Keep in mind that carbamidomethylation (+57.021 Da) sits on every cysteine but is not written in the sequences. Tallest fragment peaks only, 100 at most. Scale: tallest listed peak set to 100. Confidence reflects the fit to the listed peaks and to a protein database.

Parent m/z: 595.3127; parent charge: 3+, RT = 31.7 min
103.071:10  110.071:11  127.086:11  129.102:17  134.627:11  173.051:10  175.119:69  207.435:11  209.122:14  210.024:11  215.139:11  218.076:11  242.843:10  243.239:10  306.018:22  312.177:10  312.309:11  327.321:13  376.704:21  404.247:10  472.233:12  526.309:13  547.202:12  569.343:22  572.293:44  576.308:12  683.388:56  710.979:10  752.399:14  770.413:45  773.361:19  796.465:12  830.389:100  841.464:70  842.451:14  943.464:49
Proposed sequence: VRVVDNSALGNSPYHR
Est. probability: 0.99
Formula: C76H122N26O24
Precursor mass error: +2.1 ppm
Explained intensity: 67%
Bond coverage: 9 of 15
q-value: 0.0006
Source protein: Large ribosomal subunit protein uL14m (MRPL14, Q6P1L8)
Residues: 38-53
Organism: Homo sapiens
Neutral mass: 1782.916 Da
Residues the ladder does not order: V1-D5, N11-S12, P13-Y14
Peak identities: y7 = 830.389; b8 = 841.464; y1 = 175.119; b6 = 683.388; y8 = 943.464; b7 = 770.413; y4 = 572.293; b5 = 569.343; b7-H2O++ = 376.704; y6 = 773.361; b7-H2O = 752.399; y8++ = 472.233; imm(H) = 110.071; y2 = 312.177

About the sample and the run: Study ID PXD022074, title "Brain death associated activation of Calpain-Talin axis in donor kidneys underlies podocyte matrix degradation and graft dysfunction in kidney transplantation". The sample material stems from Homo sapiens. Recorded for this sample: run type: fraction series; material: kidney cortex biopsy, pooled; fraction: gel slice 22. Protein cleavage by trypsin. Mass spectrometer: Q Exactive HF.